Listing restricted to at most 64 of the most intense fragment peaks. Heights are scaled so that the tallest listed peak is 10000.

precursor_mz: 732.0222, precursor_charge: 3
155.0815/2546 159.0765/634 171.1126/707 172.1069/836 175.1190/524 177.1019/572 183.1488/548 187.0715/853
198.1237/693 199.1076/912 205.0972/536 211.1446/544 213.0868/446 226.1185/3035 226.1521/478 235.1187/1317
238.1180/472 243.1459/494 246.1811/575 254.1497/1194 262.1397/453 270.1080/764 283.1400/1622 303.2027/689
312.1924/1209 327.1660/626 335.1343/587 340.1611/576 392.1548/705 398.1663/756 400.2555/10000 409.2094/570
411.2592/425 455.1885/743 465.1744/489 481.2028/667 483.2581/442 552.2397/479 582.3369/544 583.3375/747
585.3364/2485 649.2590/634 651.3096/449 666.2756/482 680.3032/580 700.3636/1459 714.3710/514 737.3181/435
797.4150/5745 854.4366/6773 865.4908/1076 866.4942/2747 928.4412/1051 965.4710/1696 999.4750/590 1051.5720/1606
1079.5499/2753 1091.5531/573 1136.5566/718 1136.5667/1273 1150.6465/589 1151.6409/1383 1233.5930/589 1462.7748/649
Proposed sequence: GENGPTGAVGFAGPQGPDGQPGVK (90%)
Formula: C94H144N28O33
Monoisotopic mass: 2193.0451 Da
Error: -0.1 ppm
From protein: Collagen type V alpha 2 chain (COL5A2, A0A8C0N620)
Protein positions: 837-860
Order not shown by the fragments: G1-E2, N3-P5, T6-A12, P14-Q15, G19-Q20, V23-K24
Peak identities:
155.0815/2546(internal-GP) 159.0765/634(a2) 171.1126/707(internal-AV) 172.1069/836(unknown) 175.1190/524(unknown) 177.1019/572(internal-GF-28) 183.1488/548(unknown) 187.0715/853(b2)
198.1237/693(internal-PQ-28) 199.1076/912(internal-PT) 205.0972/536(internal-GF) 211.1446/544(unknown) 213.0868/446(internal-PD) 226.1185/3035(internal-PQ) 226.1521/478(unknown) 235.1187/1317(unknown)
238.1180/472(unknown) 243.1459/494(unknown) 246.1811/575(y2) 254.1497/1194(internal-PGV) 262.1397/453(unknown) 270.1080/764(internal-GPD) 283.1400/1622(internal-GPQ) 303.2027/689(y3)
312.1924/1209(unknown) 327.1660/626(internal-PTGA) 335.1343/587(unknown) 340.1611/576(internal-GPQG) 392.1548/705(unknown) 398.1663/756(internal-ENGP) 400.2555/10000(y4) 409.2094/570(unknown)
411.2592/425(unknown) 455.1885/743(b5) 465.1744/489(unknown) 481.2028/667(unknown) 483.2581/442(internal-PTGAVG) 552.2397/479(internal-PQGPDG) 582.3369/544(unknown) 583.3375/747(unknown)
585.3364/2485(y6) 649.2590/634(unknown) 651.3096/449(unknown) 666.2756/482(unknown) 680.3032/580(unknown) 700.3636/1459(y7) 714.3710/514(unknown) 737.3181/435(unknown)
797.4150/5745(y8) 854.4366/6773(y9) 865.4908/1076(unknown) 866.4942/2747(unknown) 928.4412/1051(unknown) 965.4710/1696(y10-17) 999.4750/590(unknown) 1051.5720/1606(unknown)
1079.5499/2753(y11) 1091.5531/573(unknown) 1136.5566/718(unknown) 1136.5667/1273(y12) 1150.6465/589(unknown) 1151.6409/1383(unknown) 1233.5930/589(unknown) 1462.7748/649(unknown)

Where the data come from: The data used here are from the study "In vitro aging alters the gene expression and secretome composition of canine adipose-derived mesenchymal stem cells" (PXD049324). The sample was taken from Canis lupus familiaris. Sample conditions: strain: adipose-derived mesenchymal stem cells; material: secretome (conditioned culture medium); health: healthy donor; medium: serum-free DMEM low glucose, 48 h; extract: TCA/deoxycholate protein precipitation, trypsin digest. Protein cleavage by trypsin. Instrument used: Q Exactive Plus.